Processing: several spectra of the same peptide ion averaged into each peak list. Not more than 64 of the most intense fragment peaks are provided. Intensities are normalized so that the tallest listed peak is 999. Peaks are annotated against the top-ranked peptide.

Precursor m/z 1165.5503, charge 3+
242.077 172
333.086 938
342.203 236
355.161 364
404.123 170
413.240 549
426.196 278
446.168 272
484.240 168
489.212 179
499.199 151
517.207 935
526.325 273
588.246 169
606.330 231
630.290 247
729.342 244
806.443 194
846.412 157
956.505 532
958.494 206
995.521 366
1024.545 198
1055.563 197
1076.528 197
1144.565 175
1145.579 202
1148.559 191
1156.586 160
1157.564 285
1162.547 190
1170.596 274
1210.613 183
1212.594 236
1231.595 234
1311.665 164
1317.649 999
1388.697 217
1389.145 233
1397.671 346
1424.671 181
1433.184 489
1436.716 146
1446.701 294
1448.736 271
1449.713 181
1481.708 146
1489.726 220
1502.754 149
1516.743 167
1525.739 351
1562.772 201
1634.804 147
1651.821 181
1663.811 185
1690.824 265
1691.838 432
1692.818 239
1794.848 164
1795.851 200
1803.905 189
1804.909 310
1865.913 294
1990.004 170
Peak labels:
* 606.330 = y5
* 806.443 = y7 +SI
* 1024.545 = y9 +AF
* 1210.613 = y10 +W
* 1311.665 = y11 +T
* 1448.736 = y12 +H
* 1562.772 = y13 +N
* 1663.811 = y14 +T
* 1794.848 = y15 +M
* 1865.913 = y16 +A
* 1212.594 = y21++
* 1317.649 = y23++ +PI
* 1397.671 = y24++ +C(+57.02)
* 1433.184 = y25++ +A
* 1489.726 = y26++ +I
* 333.086 = b3 +DGC(+57.02)
* 446.168 = b4 +I
* 517.207 = b5 +A
* 630.290 = b6 +I
* 1389.145 = y24-NH3++
* 1424.671 = y25-NH3++
* 1516.743 = y27-NH3++
* 499.199 = b5-H2O
* 489.212 = a5
* 484.240 = int PITGD
* 1795.851 = y15 isotope
Top candidate: DGC(+57.02)IAIAC(+57.02)PITGDWVAMTNHTWAFSIAEMKK, probability 99%
Modified residues: carbamidomethylation on C3 and carbamidomethylation on C8
Bond coverage: 17 of 30
Source protein: Glucokinase (glk, P0A6V8)
Residues: 58-88
Order not fixed by the main ion series: D1-C3, P9-I10, T11-V15, A23-F24, S25-I26, A27-K31

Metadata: The sample material stems from Escherichia coli. Fragmentation mode: HCD.